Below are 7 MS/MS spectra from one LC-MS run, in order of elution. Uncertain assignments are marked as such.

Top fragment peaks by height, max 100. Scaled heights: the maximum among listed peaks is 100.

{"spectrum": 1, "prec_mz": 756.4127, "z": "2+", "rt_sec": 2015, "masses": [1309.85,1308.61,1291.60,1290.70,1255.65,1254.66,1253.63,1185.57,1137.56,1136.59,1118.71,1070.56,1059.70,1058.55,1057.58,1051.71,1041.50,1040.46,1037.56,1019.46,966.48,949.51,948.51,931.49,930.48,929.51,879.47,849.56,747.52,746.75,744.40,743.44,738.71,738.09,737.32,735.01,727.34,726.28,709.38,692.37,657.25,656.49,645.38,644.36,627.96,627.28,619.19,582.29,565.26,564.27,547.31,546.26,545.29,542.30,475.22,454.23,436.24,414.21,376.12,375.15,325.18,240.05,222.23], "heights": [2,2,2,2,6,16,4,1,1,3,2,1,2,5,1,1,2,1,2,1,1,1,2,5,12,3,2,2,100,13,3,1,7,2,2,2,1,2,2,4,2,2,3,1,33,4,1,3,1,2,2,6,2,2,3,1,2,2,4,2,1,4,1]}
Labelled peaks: 376.12: y4; 475.22: y5 +V; 546.26: y6 +A; 645.38: y7 +V; 744.40: y8 +V; 930.48: y10 +GE; 1058.55: y11 +Q; 1254.66: y13 +PV; 627.96: y13^2+; 582.29: b5; 966.48: b9; 1037.56: b10 +A; 1136.59: b11 +V; 1308.61: b13 +GN[Deamidated]; 627.28: y7-H2O; 1041.50: y11-NH3; 240.05: b2-H2O; 564.27: b5-H2O; 1291.60: b13-NH3; 747.52: parent-H2O^2+; 547.31: y6 13C; 931.49: y10 13C; 1059.70: y11 13C; 1137.56: b11 13C; 1255.65: y13 13C
Top candidate: EKPVQGEVVAVGN[Deamidated]GK, probability 98%

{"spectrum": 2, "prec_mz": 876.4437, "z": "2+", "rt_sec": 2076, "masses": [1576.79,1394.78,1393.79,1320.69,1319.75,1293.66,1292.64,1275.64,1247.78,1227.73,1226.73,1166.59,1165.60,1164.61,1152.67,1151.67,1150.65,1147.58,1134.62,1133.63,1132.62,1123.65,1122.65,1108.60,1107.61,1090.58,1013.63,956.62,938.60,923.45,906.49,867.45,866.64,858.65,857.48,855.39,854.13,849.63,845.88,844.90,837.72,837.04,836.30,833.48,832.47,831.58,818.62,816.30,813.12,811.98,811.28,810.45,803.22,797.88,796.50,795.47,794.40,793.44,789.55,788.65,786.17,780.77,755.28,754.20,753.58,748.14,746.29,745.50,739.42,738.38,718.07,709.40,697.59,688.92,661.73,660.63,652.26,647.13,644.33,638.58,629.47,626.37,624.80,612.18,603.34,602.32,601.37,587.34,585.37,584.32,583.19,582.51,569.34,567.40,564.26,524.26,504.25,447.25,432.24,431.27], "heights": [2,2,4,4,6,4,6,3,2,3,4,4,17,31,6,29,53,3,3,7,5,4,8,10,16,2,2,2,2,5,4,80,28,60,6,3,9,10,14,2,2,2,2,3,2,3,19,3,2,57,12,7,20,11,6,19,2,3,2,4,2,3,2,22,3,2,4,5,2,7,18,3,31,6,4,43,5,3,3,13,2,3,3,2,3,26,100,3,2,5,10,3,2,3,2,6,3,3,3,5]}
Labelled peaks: 447.25: y4; 504.25: y5 +G; 601.37: y6 +P; 738.38: y7 +H; 795.47: y8 +G; 923.45: y9 +Q; 1107.61: y11 +PS; 1164.61: y12 +G; 583.19: y12^2+; 1292.64: y13 +Q; 1393.79: y14 +T; 697.59: y14^2+; 754.20: y15^2+ +L; 587.34: b5; 644.33: b6 +G; 956.62: b9 +PSQ; 1013.63: b10 +G; 1150.65: b11 +H; 1247.78: b12 +P; 1576.79: b16; 906.49: y9-NH3; 1090.58: y11-NH3; 1147.58: y12-NH3; 1275.64: y13-NH3; 569.34: b5-H2O; 626.37: b6-H2O; 938.60: b9-H2O; 1132.62: b11-H2O; 1133.63: b11-NH3; 431.27: a4; 1122.65: a11; 602.32: y6 13C; 739.42: y7 13C; 796.50: y8 13C; 1108.60: y11 13C; 1134.62: b11-NH3 13C; 1151.67: b11 13C; 1165.60: y12 13C; 1293.66: y13 13C; 1394.78: y14 13C
Top candidate: MLLTQGPSQGHPGGTNR isolated at M+1, probability 99%

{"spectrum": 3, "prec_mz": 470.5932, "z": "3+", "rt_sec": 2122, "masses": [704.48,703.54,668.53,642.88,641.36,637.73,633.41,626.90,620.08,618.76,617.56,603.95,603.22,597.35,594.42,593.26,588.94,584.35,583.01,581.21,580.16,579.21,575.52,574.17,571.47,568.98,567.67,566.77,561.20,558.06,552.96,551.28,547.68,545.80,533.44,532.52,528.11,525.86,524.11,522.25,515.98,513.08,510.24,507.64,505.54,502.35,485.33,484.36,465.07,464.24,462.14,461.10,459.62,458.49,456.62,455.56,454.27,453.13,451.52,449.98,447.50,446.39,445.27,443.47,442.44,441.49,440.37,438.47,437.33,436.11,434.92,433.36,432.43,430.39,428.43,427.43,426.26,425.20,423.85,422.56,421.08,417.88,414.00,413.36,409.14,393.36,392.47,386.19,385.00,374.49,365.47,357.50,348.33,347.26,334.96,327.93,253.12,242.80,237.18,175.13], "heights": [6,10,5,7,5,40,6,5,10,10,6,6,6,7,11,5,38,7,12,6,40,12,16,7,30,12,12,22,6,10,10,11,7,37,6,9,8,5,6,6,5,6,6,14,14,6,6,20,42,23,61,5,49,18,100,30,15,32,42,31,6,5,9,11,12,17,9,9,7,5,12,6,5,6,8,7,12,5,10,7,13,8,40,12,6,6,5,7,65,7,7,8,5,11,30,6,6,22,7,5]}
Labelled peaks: nothing assigned
Top candidate: unidentified

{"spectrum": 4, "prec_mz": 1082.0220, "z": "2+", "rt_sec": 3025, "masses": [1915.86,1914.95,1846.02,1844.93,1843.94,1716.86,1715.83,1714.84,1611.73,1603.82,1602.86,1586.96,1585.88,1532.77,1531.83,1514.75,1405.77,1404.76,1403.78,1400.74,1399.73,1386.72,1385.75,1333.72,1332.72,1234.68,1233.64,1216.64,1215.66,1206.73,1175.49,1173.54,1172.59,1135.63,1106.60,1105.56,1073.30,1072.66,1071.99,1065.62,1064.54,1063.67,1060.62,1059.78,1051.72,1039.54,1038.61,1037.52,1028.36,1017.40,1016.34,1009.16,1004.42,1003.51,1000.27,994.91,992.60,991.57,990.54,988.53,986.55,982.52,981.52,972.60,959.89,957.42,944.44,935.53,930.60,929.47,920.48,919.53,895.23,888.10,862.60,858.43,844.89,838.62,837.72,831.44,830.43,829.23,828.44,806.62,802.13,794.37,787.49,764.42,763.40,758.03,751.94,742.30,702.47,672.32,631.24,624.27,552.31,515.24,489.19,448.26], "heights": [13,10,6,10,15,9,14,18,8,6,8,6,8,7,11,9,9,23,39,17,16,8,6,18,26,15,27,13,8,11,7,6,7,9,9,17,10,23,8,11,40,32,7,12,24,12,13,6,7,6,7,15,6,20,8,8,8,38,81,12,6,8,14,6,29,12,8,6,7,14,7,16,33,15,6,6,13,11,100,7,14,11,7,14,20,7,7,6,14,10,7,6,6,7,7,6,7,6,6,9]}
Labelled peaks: 448.26: y4; 763.40: y6 +WE; 919.53: y7 +R; 990.54: y8 +A; 1105.56: y9 +D; 1233.64: y10 +Q; 1332.72: y11 +V; 1403.78: y12 +A; 702.47: y12^2+; 1531.83: y13 +Q; 1602.86: y14 +A; 802.13: y14^2+; 837.72: y15^2+ +A; 895.23: y16^2+ +D; 489.19: b4; 631.24: b6 +AA; 830.43: b8 +QA; 929.47: b9 +V; 1172.59: b11 +QD; 1399.73: b13 +AR; 1714.84: b15 +WE; 1843.94: b16 +E; 1914.95: b17 +A; 972.60: y8-H2O; 1216.64: y10-NH3; 1385.75: y12-H2O; 1386.72: y12-NH3; 1514.75: y13-NH3; 828.44: y15-H2O^2+; 742.30: b7-NH3; 1215.66: y10-H2O or a12; 1072.66: parent-H2O^2+; 764.42: y6 13C; 831.44: b8 13C; 920.48: y7 13C; 930.60: b9 13C; 991.57: y8 13C; 1106.60: y9 13C; 1173.54: b11 13C; 1234.68: y10 13C; 1333.72: y11 13C; 1400.74: b13 13C; 1404.76: y12 13C; 1532.77: y13 13C; 1603.82: y14 13C; 1715.83: b15 13C; 1844.93: b16 13C; 1915.86: b17 13C
Top candidate: MLEDAAQAVQDARWEEATK isolated at M+1, probability 95%; else MLEDAAQ[Deamidated]AVQDARWEEATK, probability 5%
The 1 Da shift has two readings: isotope or deamidation.

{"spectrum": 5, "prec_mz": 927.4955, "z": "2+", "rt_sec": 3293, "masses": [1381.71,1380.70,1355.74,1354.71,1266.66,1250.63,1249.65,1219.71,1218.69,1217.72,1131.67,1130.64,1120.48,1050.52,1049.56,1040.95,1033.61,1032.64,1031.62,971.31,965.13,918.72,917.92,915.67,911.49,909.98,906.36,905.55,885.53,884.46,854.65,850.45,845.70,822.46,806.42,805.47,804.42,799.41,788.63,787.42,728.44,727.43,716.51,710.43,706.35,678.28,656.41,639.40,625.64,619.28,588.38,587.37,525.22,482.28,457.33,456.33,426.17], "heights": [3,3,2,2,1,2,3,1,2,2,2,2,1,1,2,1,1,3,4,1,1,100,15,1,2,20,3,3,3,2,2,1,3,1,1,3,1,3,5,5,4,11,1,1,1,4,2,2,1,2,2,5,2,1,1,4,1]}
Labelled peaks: 456.33: y4; 587.37: y5 +M; 787.42: y7 +AE; 1031.62: y9 +IM; 1217.72: y11 +SV; 1354.71: y12 +H; 1266.66: b11; 619.28: b5-NH3; 805.47: b7-NH3; 1249.65: b11-NH3; 1380.70: b12-NH3; 917.92: parent-H2O^2+; 457.33: y4 13C; 588.38: y5 13C; 806.42: b7-NH3 13C; 1032.64: y9 13C; 1218.69: y11 13C; 1250.63: b11-NH3 13C; 1355.74: y12 13C; 1381.71: b12-NH3 13C
Top candidate: QQLEHSVIMAEMPVIK isolated at M+1, probability 99%

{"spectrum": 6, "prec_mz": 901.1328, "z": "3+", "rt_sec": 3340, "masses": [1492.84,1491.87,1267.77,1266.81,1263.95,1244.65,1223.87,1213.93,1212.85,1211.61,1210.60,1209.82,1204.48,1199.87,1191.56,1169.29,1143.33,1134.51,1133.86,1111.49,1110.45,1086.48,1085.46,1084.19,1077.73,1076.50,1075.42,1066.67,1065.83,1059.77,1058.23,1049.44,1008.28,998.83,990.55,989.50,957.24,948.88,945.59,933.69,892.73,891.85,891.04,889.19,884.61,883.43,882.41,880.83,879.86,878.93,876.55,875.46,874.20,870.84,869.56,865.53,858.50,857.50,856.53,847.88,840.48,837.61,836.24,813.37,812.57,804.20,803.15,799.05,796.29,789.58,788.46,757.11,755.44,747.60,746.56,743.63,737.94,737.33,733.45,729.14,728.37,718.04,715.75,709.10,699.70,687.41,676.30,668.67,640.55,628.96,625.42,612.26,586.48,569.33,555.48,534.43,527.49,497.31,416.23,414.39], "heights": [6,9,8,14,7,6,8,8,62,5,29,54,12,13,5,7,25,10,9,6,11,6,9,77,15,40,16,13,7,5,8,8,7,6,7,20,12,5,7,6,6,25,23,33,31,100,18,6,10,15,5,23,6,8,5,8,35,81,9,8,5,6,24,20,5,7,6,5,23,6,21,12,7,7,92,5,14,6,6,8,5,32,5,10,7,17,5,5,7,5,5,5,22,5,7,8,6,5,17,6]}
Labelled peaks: 416.23: y3 +IQR; 586.48: y5 +GI; 687.41: y6 +T; 788.46: y7 +T; 875.46: y8 +S; 989.50: y9 +N; 1076.50: y10 +S; 718.04: y13^2+ +PNF; 1491.87: y14 +G; 746.56: y14^2+; 796.29: y15^2+ +V; 1084.19: y20^2+; 1133.86: y21^2+ +V; 1169.29: y22^2+ +A; 1212.85: y23^2+ +S; 534.43: b5; 883.43: b8 +PHD; 1110.45: b10 +NL; 813.37: b15^2+; 856.53: b16^2+ +S; 957.24: b18^2+ +NS; 1143.33: b22^2+; 1199.87: b23^2+ +I; 569.33: y5-NH3; 857.50: y8-H2O; 1134.51: b22-NH3^2+ or b22-H2O^2+; 789.58: y7 13C; 858.50: y8-H2O 13C; 876.55: y8 13C; 884.61: b8 13C; 990.55: y9 13C; 1111.49: b10 13C; 1492.84: y14 13C
Top candidate: YISAVPHDNLVGPNFSNSTTGIIQR isolated at M+1, probability 90%; else YISAVPHDN[Deamidated]LVGPNFSNSTTGIIQR, probability 5%
The 1 Da shift has two readings: isotope or deamidation.

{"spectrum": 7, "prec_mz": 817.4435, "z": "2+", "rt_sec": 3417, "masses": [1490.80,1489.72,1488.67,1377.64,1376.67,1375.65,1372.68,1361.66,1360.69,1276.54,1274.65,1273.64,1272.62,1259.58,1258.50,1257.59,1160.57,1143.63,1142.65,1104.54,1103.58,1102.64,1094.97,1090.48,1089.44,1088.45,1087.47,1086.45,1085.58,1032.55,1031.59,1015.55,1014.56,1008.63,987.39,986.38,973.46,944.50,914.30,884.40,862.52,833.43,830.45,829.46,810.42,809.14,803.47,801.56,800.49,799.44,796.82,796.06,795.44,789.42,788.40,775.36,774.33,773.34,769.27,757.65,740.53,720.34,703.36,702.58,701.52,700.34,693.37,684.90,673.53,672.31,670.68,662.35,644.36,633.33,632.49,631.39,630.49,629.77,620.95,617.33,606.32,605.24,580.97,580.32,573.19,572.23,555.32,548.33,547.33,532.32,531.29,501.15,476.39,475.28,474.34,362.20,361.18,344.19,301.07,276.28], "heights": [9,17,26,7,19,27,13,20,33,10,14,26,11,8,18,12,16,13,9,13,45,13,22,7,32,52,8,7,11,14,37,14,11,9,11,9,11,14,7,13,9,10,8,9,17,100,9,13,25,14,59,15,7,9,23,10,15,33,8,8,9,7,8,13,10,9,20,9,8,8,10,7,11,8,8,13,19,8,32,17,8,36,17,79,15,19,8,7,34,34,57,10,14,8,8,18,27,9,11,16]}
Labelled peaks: 361.18: y3 +VSR; 474.34: y4 +I; 531.29: y5 +G; 630.49: y6 +V; 701.52: y7 +A; 829.46: y8 +Q; 944.50: y9 +N[Deamidated]; 1015.55: y10 +A; 1143.63: y11 +Q; 1272.62: y12 +E; 693.37: y13^2+ +L; 1103.58: b10; 1160.57: b11 +G; 1273.64: b12 +I; 1372.68: b13 +V; 672.31: b6-H2O; 788.40: b7-NH3; 986.38: b9-H2O; 987.39: b9-NH3; 1085.58: b10-H2O; 662.35: a6; 344.19: b3-H2O or y3-NH3; 789.42: b7-NH3 13C; 1104.54: b10 13C; 1274.65: b12 13C
Top candidate: TFLEQAN[Deamidated]QAVGIVSR, probability 80%; else TFLEQANQ[Deamidated]AVGIVSR, probability 10%

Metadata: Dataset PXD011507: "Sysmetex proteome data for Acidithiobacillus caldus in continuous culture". Taxonomy: Acidithiobacillus caldus. Sample conditions: strain: DSM 8584; genome: GCF_000175575.2; setting: axenic continuous culture, 38 °C; medium: Mackintosh basal salt medium with 5 mM potassium tetrathionate, pH 2.0. The protease used was trypsin. Spectra were recorded on LTQ Orbitrap Elite using CID fragmentation. Fragment tolerance: 0.5 m/z.